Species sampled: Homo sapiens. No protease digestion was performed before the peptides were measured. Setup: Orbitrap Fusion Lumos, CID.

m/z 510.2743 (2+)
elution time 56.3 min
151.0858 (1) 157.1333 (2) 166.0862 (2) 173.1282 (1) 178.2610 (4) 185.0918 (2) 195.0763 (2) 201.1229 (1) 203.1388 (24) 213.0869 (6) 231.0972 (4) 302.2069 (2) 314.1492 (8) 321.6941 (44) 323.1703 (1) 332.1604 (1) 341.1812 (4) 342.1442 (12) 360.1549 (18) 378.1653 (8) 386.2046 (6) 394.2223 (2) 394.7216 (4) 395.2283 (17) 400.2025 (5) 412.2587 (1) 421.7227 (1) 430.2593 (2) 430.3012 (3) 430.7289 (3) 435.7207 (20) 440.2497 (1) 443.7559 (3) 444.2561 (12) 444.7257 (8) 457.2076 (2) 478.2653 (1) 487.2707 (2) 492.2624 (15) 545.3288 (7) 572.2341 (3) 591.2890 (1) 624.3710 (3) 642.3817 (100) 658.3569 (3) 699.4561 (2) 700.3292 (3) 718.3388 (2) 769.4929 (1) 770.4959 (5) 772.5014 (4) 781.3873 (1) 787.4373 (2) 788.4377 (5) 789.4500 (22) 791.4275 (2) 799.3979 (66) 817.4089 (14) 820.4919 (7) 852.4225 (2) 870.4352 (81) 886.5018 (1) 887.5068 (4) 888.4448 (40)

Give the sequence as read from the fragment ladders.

The precursor at m/z 510.2743 with charge 2+ has a neutral mass of 1018.534 Da.

Series: y; read from: C-terminus; start: water plus a proton (19.018):
y2 203.1388: +184.1210 = a gap consistent with A + L/I
y3 302.2069: +99.0681 = V
y4 430.3012: +128.0943 = K
y5 545.3288: +115.0276 = D
y6 642.3817: +97.0529 = P
y7 789.4500: +147.0683 = F
Remaining mass between the last y ion and MH+: 230.09 = a gap consistent with E + T, or M + V

b-ion series, N-terminus onward, starting at 1.007 (a proton):
b2 231.0972: +230.0899 = a gap consistent with E + T, or M + V
b3 378.1653: +147.0681 = F
b ion 718.3388: +340.1735 = an unread stretch
b ion 817.4089: +99.0701 = V
b ion 888.4448: +71.0359 = A
Difference between MH+ less water and the last b ion: 113.09 = L/I

These singly charged ions give only part of the sequence: [230.0899]FPDKVAL. Each L may be isoleucine.

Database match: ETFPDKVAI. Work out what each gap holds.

230.0899 Da is ET, whose residues add up to 230.090.
Whole peptide: calculated 1018.534 Da, measured 1018.534.

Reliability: high, 99%
Labelled peaks:
203.1388 y2+
213.0869 b2-H2O+
231.0972 b2+
302.2069 y3+
321.6941 y6++
341.1812 int(PDK)
360.1549 b3-H2O+
378.1653 b3+
395.2283 y7++
400.2025 b7-H2O++
430.3012 y4+
435.7207 b8-H2O++
440.2497 int(PDKV)
444.7257 b8++
457.2076 b4-H2O+
545.3288 y5+
572.2341 b5-H2O+
624.3710 y6-H2O+
642.3817 y6+
700.3292 b6-H2O+
718.3388 b6+
789.4500 y7+
799.3979 b7-H2O+
817.4089 b7+
870.4352 b8-H2O+
888.4448 b8+